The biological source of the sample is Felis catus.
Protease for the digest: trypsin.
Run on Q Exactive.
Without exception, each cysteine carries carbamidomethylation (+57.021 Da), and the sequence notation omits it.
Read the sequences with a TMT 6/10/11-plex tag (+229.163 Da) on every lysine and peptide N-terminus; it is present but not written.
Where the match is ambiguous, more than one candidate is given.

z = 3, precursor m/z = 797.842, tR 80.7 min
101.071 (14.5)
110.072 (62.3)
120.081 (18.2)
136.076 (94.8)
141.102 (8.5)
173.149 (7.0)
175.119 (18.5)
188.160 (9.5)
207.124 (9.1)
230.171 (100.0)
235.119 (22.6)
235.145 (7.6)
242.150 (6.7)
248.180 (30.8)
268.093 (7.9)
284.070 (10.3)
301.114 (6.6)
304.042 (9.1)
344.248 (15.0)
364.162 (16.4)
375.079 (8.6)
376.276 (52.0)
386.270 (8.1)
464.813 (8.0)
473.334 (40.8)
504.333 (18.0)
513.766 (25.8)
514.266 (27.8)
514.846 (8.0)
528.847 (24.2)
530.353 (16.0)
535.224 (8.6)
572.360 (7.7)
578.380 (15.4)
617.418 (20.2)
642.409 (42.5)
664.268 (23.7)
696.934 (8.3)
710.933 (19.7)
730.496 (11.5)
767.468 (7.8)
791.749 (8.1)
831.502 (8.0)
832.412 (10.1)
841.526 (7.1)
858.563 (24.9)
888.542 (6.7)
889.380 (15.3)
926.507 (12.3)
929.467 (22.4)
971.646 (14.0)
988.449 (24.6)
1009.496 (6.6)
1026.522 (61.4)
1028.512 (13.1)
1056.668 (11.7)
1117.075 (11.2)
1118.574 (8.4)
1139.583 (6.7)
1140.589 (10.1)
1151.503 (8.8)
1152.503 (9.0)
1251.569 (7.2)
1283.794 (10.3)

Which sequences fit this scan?
KVLEQVQHIQLLQK
Confidence: very strong

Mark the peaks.
101.07	Q immonium
110.07	H immonium
230.17	whole tag
376.28	y1
464.81	b4^2+
504.33	y2
528.85	b5^2+
578.38	b6^2+
617.42	y3
642.41	b7^2+
710.93	b8^2+
730.50	y4
767.47	b9^2+
831.50	b10^2+
841.53	y5-NH3
858.56	y5
971.65	y6
1056.67	b5
1283.79	b7

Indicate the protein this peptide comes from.
Fibrinogen alpha chain (FGA, A0ABI7Z0H7), residues 144 to 157.

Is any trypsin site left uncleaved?
missed=1; after K1.

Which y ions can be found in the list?
y1, y2, y3, y4, y5 and y6.

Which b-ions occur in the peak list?
b4, b5, b6, b7, b8, b9 and b10.